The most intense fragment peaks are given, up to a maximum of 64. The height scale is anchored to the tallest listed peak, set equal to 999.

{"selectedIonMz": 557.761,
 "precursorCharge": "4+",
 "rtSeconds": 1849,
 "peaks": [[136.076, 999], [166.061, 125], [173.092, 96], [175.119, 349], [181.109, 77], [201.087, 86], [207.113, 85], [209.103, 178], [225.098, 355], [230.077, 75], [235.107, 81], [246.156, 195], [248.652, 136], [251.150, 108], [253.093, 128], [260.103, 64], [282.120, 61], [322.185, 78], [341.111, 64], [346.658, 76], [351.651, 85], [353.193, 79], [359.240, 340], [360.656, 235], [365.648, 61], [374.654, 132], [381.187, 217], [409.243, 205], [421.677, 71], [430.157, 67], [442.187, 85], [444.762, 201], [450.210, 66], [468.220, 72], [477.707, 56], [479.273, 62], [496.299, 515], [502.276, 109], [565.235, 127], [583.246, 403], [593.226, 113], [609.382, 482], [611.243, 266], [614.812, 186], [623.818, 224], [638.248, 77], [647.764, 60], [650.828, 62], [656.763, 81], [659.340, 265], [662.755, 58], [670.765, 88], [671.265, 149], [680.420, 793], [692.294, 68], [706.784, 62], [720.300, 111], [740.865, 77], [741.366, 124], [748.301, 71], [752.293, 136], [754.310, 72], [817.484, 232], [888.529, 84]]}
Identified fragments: y1 (175.12), y2 (246.16), y3 (359.24), y4 (496.30), y4²⁺ (248.65), y5 (609.38), y6 (680.42), y7 (817.48), y7²⁺ (409.24), y8²⁺ (444.76), y9²⁺ (502.28), y11²⁺ (623.82), y12²⁺ (659.34), y13²⁺ (740.87), b2 (225.10), b3 (282.12), b4 (381.19), b6 (611.24), b7 (748.30), b7²⁺ (374.65), b12²⁺ (670.77), y4-NH3 (479.27), y11-H2O²⁺ (614.81), y12-NH3²⁺ (650.83), b6-H2O (593.23), b7-H2O²⁺ (365.65), a4 (353.19), a6 (583.25), AE-CO internal (173.09), AH-CO internal (181.11), AE internal (201.09), YA-CO internal (207.11), AH internal (209.10), ND internal (230.08), YA internal (235.11), LH internal (251.15), DH internal (253.09), HAL internal (322.19), AEND internal (430.16), imm Y (136.08), y13²⁺ iso1 (741.37)
ID: HSGVS[Formyl]DHYAENDAHALHLAR [0.50]
Neutral mass: 2227.015 Da

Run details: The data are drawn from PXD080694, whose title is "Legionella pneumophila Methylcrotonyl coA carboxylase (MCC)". The study covers Legionella pneumophila subsp. pneumophila and Legionella pneumophila subsp. pneumophila str. Philadelphia 1. Endogenous methylcrotonyl-CoA carboxylase from Legionella pneumophila was purified by affinity chromatography and resolved by SDS-PAGE. Excised gel bands were analysed by mass spectrometry to confirm the protein components identified in the cryo-EM structure. Experimental condition: strain: Philadelphia 1 (ATCC 33152); extract: StrepXT affinity purification, SDS-PAGE gel band. The digestion used trypsin. Mass spectrometer used: Orbitrap Exploris 240.